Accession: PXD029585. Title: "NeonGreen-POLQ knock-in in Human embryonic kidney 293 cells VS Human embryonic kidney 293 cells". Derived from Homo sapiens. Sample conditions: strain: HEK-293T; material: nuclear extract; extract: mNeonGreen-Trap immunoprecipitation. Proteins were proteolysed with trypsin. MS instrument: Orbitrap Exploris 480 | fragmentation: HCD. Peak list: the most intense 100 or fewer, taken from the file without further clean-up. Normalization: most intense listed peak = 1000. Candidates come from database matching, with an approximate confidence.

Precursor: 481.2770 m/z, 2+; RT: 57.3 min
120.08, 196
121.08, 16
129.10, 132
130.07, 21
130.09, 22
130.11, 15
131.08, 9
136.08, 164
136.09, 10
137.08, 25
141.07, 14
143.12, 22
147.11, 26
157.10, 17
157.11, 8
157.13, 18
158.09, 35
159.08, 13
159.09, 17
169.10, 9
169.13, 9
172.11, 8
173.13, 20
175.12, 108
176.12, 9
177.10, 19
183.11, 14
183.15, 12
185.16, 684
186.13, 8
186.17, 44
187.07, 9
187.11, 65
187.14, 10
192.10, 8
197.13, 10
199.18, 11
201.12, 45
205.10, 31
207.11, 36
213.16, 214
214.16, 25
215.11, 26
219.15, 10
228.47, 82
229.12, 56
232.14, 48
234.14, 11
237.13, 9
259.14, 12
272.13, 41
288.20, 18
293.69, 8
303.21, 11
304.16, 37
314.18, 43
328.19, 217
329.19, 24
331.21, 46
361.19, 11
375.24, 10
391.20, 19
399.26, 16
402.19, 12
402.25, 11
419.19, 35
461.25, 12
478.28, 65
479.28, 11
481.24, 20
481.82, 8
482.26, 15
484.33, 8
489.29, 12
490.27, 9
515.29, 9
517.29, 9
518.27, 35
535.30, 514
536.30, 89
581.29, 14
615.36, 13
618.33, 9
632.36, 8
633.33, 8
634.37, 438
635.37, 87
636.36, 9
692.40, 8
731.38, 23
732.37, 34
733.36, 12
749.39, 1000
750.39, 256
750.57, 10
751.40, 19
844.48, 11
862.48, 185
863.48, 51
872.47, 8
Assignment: VLDVGFVGR (99%)
Modified residues: none
Elemental formula: C44H72N12O12
Theoretical neutral mass: 960.5393 Da
Precursor error: +0.2 ppm
Matched intensity: 83%
Bonds covered: 8 of 8
Organism: Homo sapiens
Neutral mass: 960.539 Da
Residues the ladder does not order: none
Labelled peaks: 175.12 y1 | 232.14 y2 | 331.21 y3 | 478.28 y4 | 535.30 y5 | 634.37 y6 | 749.39 y7 | 862.48 y8 | 213.16 b2 | 328.19 b3 | 157.11 y1-H2O | 158.09 y1-NH3 | 215.11 y2-NH3 | 314.18 y3-NH3 | 461.25 y4-NH3 | 518.27 y5-NH3 | 731.38 y7-H2O | 732.37 y7-NH3 | 185.16 a2 | 129.10 internal VG-CO | 157.10 internal VG | 177.10 internal GF-CO | 201.12 internal LD-CO | 205.10 internal GF | 229.12 internal LD | 272.13 internal DVG | 304.16 internal VGF | 419.19 internal DVGF | 120.08 immonium F | 121.08 immonium F iso1 | 130.11 internal VG-CO iso1 | 176.12 y1 iso1 | 186.17 a2 iso1 | 214.16 b2 iso1 | 329.19 b3 iso1 | 536.30 y5 iso1 | 635.37 y6 iso1 | 750.39 y7 iso1 | 751.40 y7 iso2 | 863.48 y8 iso1